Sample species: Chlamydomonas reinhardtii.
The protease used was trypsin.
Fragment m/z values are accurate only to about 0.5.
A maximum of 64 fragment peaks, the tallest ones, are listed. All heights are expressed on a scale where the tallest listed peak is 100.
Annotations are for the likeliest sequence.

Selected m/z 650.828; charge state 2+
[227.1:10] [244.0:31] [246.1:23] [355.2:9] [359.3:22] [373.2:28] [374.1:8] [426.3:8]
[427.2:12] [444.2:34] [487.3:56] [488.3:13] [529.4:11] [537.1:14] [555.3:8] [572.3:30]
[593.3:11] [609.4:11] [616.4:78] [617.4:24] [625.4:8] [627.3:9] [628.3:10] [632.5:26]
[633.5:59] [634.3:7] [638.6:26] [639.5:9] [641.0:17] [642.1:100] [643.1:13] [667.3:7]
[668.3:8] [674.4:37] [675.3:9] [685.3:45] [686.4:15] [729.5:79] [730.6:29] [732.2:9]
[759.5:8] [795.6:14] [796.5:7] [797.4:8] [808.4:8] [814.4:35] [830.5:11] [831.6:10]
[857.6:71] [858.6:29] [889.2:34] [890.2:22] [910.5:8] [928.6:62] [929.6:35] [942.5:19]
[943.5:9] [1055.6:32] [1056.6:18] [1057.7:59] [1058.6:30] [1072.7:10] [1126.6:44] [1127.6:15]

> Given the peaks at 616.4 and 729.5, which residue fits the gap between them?
The gap amounts to 113.1; the matching residue is leucine or isoleucine (L/I) at residue mass 113.1.

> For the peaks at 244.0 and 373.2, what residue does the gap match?
The residue matching the gap of 129.2 is glutamate (E), residue mass 129.0.

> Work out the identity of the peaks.
246.1 y(2); 359.3 y(3); 487.3 y(4); 616.4 y(5); 729.5 y(6); 857.6 y(7); 928.6 y(8); 1057.7 y(9); 529.4 y(9)²⁺; 593.3 y(10)²⁺; 244.0 b(2); 373.2 b(3); 444.2 b(4); 572.3 b(5); 685.3 b(6); 814.4 b(7); 942.5 b(8); 1055.6 b(9); 1126.6 b(10); 227.1 b(2)-NH3; 355.2 b(3)-H2O; 426.3 b(4)-H2O; 427.2 b(4)-NH3; 555.3 b(5)-NH3; 667.3 b(6)-H2O; 668.3 b(6)-NH3; 797.4 b(7)-NH3; 642.1 precursor-H2O²⁺; 374.1 b(3) 13C; 488.3 y(4) 13C; 617.4 y(5) 13C; 686.4 b(6) 13C; 730.6 y(6) 13C; 858.6 y(7) 13C; 929.6 y(8) 13C; 943.5 b(8) 13C; 1056.6 b(9) 13C; 1058.6 y(9) 13C; 1127.6 b(10) 13C

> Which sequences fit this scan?
DQEAQLEQLAR (99%)

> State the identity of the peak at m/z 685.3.
At m/z 685.3: b(6), corresponding to the first 6 residues (DQEAQL), charge 1+.

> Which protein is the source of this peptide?
U3 small nucleolar RNA-associated protein 22 (CHLRE_07g332800v5, A0A2K3DK03), residues 627 to 637.

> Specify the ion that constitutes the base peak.
The peak at m/z 642.1 comes from precursor-H2O²⁺, that is, the whole peptide after loss of water.

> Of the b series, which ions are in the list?
b2, b3, b4, b5, b6, b7, b8, b9 and b10.